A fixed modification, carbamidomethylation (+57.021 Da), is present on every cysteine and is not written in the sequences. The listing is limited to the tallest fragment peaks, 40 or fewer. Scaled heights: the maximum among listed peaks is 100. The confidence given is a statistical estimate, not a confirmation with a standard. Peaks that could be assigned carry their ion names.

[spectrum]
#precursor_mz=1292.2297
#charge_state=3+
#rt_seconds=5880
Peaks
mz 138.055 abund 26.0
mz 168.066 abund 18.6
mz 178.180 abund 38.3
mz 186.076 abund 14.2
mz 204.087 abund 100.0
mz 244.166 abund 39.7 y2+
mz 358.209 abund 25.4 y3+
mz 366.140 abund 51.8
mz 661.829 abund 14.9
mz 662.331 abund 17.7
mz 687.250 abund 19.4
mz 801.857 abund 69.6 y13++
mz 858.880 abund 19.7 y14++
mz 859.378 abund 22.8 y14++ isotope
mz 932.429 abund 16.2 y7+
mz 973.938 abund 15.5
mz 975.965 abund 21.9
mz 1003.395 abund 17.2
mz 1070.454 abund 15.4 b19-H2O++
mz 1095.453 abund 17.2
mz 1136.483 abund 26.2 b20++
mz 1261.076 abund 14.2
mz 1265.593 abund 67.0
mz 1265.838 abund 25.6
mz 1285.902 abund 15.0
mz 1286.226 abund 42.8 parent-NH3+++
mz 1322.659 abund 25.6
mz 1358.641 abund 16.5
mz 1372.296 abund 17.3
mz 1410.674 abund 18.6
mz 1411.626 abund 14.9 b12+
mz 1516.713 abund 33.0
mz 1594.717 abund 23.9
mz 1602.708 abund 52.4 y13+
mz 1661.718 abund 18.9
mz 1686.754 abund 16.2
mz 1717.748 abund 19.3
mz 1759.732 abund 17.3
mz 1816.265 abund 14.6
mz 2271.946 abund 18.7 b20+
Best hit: HDFIGEFTSTFQ[Deamidated]EMQEGTANPGQEMQWDCINPK via the M+1 peak [less likely]; alternatively HDFIGEFTSTFQEMQEGTAN[Deamidated]PGQEMQWDCINPK via the M+1 peak [less likely]
Precursor neutral mass: 3873.667 Da (M+1 peak)

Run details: Sample details: organism: Mus musculus; material: brain; treatment: untreated; extract: MAX glycopeptide enrichment. The protein sample was treated with trypsin for digestion. Fragmentation: HCD; instrument: Orbitrap Fusion Lumos.